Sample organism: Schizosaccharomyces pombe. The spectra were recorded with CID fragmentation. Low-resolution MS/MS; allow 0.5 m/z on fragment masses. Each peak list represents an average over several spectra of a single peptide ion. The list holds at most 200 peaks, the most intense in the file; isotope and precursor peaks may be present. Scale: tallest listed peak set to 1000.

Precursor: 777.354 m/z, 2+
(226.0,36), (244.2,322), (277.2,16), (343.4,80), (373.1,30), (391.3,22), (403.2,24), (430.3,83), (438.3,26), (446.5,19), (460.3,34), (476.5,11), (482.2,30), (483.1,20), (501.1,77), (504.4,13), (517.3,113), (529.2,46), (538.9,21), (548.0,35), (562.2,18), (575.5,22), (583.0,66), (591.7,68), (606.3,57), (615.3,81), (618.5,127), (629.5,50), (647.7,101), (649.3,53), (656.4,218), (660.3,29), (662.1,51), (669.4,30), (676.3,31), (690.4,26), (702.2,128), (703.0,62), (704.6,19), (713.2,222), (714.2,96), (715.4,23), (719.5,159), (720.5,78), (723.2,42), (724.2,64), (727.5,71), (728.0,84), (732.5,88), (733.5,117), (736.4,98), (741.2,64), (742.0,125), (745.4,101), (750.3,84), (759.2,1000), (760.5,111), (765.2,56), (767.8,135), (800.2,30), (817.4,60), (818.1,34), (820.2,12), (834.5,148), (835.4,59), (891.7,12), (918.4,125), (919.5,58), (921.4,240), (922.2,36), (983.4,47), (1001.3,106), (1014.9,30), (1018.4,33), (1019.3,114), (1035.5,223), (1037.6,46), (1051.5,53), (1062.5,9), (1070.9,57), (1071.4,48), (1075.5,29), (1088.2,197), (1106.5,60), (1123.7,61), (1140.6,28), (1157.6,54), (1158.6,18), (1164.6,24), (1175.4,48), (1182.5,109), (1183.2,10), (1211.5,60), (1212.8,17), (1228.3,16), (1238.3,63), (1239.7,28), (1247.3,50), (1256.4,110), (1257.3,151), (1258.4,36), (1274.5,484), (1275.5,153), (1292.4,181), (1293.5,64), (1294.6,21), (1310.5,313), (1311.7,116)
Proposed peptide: EIEM[+15.9949]NSDTTSSVPK
Reliability: confident, 99%
Explained intensity: 34%
Source protein: Uncharacterized protein C1565.05 (SPAC1565.05, Q9P3A9)
Position in protein: 202-215
Order not shown by the fragments: P13-K14
Interpreted peaks: y2 (244.2), y3 (343.4), y4 (430.3), b4-H2O (501.1), y5 (517.3), b5-H2O (615.3), y6 (618.5), y12++ (656.4), b6-H2O (702.2), y13++ (713.2), y7 (719.5), y8 (834.5), b8-H2O (918.4), y9 (921.4), y10-NH3 (1018.4), b9-H2O (1019.3), y10 (1035.5), b9 (1037.6), b10-H2O (1106.5), y11-H2O (1164.6), y11 (1182.5), b11 (1211.5), b12 (1310.5)